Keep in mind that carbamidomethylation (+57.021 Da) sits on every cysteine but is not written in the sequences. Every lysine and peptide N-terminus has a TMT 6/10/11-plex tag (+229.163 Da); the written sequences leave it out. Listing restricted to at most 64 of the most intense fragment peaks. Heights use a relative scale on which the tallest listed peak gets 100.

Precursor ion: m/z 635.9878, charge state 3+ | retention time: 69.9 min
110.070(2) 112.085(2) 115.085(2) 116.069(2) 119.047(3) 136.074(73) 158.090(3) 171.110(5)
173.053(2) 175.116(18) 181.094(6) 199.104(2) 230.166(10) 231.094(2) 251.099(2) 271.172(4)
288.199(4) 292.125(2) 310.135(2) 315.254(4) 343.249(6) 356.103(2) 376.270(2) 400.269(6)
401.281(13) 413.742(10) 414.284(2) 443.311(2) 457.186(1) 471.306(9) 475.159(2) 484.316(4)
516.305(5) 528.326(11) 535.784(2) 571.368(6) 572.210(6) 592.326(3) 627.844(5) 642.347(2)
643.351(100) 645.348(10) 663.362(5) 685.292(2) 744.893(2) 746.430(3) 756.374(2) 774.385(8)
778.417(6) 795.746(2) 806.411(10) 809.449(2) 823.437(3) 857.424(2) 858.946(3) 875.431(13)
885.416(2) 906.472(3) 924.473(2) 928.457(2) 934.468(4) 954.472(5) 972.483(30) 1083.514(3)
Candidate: IGAGDYQPTEQ[+0.9840]DILR
Probability: 99%
Chemical formula: C80[13C]4H133N20[15N]O29
Theoretical neutral mass: 1904.9683 Da
Matched intensity: 84%
Backbone bonds with an ion: 14 of 14
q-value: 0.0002
Neutral mass: 1904.942 Da
Fragment ions: {"175.116": "y1", "288.199": "y2", "401.281": "y3", "516.305": "y4", "645.348": "y5", "774.385": "y6", "875.431": "y7", "972.483": "y8", "343.249": "b1", "400.269": "b2", "471.306": "b3", "528.326": "b4", "643.351": "b5", "806.411": "b6", "934.468": "b7", "158.090": "y1-NH3", "271.172": "y2-NH3", "756.374": "y6-H2O", "857.424": "y7-H2O", "954.472": "y8-H2O", "1083.514": "y9-NH3", "315.254": "a1", "443.311": "a3", "778.417": "a6", "906.472": "a7", "171.110": "int(PT-CO)", "173.053": "int(GD)", "181.094": "int(PT-H2O)", "199.104": "int(PT)", "231.094": "int(TE)", "292.125": "int(YQ)", "457.186": "int(PTEQ[+0.9840])", "475.159": "int(TEQ[+0.9840]D)", "572.210": "int(PTEQ[+0.9840]D)", "685.292": "int(PTEQ[+0.9840]DI)", "112.085": "immonium R-NH3", "136.074": "immonium Y", "230.166": "intact tag"}

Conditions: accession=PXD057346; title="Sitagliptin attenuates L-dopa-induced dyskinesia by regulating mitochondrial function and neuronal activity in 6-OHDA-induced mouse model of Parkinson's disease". Sample origin: Mus musculus. The digesting enzyme was trypsin. Instrument = Orbitrap Exploris 240; fragmentation = HCD.